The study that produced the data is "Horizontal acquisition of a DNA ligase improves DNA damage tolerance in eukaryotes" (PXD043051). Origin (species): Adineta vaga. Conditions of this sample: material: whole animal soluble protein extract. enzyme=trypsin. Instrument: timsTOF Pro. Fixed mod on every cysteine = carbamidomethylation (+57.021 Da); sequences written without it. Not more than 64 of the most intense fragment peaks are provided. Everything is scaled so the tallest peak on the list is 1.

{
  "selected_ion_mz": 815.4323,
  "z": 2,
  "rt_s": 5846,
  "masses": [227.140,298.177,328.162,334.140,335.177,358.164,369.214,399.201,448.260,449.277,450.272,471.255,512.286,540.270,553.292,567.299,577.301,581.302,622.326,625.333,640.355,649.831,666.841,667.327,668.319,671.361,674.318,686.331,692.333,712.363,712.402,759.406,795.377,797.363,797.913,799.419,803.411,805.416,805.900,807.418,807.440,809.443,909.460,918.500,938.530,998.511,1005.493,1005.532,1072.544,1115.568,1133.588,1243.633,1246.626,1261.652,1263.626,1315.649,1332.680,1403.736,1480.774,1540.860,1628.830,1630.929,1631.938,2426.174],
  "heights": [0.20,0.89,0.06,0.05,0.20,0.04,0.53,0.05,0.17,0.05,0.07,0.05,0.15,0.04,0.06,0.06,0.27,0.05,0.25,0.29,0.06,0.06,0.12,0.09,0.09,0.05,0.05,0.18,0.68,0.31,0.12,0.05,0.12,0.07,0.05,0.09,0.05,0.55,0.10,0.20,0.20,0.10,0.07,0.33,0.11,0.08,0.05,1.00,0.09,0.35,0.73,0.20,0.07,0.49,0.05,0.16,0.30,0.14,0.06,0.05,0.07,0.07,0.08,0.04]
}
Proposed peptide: [Acetyl]-ALAAQQSLLDELMGK
Confidence: very strong
Alternative assignments: none found
Modifications: acetylation on the N-terminus
Calculated monoisotopic mass: 1628.8444 Da
Intensity explained: 76%
Bonds covered: 11 of 14
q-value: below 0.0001
Stretches of unproven order: A1-L2, M13-K15
Peak labels: b2 (227.140), b3 (298.177), internal AQQ (328.162), y3 (335.177), internal LDE (358.164), b4 (369.214), internal AAQQ (399.201), y4 (448.260), y10^2 (567.299), y5 (577.301), y11-H2O^2 (622.326), b6 (625.333), y12^2 (666.841), y6-H2O (674.318), y6 (692.333), b7 (712.363), y7 (805.416), b8-H2O (807.440), y8 (918.500), b9 (938.530), y9 (1005.532), y10-H2O (1115.568), y10 (1133.588), y11-H2O (1243.633), y11 (1261.652), y12-NH3 (1315.649), y12 (1332.680), y13 (1403.736)